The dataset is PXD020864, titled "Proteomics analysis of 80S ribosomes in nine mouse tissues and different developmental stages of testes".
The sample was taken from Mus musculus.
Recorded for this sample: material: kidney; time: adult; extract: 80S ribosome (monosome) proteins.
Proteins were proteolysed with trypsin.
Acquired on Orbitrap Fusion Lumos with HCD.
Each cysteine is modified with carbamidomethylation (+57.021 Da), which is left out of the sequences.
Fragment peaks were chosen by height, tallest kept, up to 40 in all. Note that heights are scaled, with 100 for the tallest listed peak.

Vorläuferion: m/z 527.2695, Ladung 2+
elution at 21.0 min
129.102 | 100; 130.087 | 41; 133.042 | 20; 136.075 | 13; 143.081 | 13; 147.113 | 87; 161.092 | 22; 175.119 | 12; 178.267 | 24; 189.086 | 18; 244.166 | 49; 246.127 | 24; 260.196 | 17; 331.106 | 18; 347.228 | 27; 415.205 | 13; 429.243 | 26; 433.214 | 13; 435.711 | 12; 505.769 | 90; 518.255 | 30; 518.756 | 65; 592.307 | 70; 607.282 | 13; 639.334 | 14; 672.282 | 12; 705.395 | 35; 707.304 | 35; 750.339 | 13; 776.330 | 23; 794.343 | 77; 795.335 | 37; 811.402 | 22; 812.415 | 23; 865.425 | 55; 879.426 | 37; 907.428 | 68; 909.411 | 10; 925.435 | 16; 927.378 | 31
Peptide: (carb)-SQRYESLK - 0.85
Calculated monoisotopic mass: 1052.5251 Da; Mass error: -0.6 ppm; Explained intensity: 47%; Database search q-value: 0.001; Measured neutral mass: 1052.524 Da; Order not fixed by the main ion series: S1-R3, Y4-E5
Assigned peaks: 129.102 -> y_1-H2O | 130.087 -> y_1-NH3 | 136.075 -> imm(Y) | 147.113 -> y_1 | 260.196 -> y_2 | 347.228 -> y_3 | 415.205 -> b_3 | 518.756 -> precursor-NH3^2 | 639.334 -> y_5 | 707.304 -> b_5 | 776.330 -> b_6-H2O | 794.343 -> b_6 | 879.426 -> a_7 | 907.428 -> b_7